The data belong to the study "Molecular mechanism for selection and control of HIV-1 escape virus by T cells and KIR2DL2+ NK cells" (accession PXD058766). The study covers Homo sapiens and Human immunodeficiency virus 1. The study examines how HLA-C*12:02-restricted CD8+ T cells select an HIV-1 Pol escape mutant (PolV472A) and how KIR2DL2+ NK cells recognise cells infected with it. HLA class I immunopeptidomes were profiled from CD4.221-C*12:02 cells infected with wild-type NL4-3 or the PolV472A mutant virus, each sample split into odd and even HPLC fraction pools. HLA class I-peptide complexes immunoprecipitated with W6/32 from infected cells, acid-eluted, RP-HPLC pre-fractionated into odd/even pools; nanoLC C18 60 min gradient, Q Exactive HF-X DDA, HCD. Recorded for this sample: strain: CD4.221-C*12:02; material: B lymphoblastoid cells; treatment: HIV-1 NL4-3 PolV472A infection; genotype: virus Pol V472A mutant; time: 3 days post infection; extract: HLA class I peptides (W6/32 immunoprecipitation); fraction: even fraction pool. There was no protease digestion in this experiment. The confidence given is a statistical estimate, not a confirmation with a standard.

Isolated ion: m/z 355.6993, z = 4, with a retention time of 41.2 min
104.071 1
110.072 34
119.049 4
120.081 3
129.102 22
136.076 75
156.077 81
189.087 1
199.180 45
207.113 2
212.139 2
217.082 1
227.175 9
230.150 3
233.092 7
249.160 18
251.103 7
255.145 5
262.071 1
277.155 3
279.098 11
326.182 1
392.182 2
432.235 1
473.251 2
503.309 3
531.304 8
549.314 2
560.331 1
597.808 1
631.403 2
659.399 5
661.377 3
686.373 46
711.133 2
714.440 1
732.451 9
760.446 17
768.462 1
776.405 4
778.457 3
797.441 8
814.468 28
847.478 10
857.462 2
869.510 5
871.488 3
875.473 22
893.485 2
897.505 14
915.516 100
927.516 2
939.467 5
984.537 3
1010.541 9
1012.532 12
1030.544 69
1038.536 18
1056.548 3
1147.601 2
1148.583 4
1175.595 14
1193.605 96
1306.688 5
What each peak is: 915.516 [y8] | 1193.605 [y10] | 156.077 [y1] | 136.076 [imm. Y] | 1030.544 [y9] | 686.373 [y6] | 199.180 [a2] | 110.072 [imm. H] | 814.468 [y7] | 249.160 [IY-28 internal] | 1175.595 [y10-18] | 897.505 [y8-18] | 1012.532 [y9-18] | 279.098 [YD internal] | 227.175 [b2] | 797.441 [y7-17] | 251.103 [YD-28 internal] | 255.145 [y2] | 1306.688 [y11] | 277.155 [IY internal] | 230.150 [TK internal] | 120.081 [imm. F] | 392.182 [IYD internal] | 473.251 [y4] | 212.139 [TK-18 internal] | 432.235 [GRFA internal] | 189.087 [DT-28 internal] | 326.182 [y3] | 217.082 [DT internal]
Match: LIYDTKGRFAVH
Confidence: very high
Modifications: none
Matched intensity: 79%
Cleavages seen: 10 of 11
Source protein: Small ribosomal subunit protein eS4, X isoform (RPS4X, P62701)
Protein positions: 101-112
Precursor neutral mass: 1418.768 Da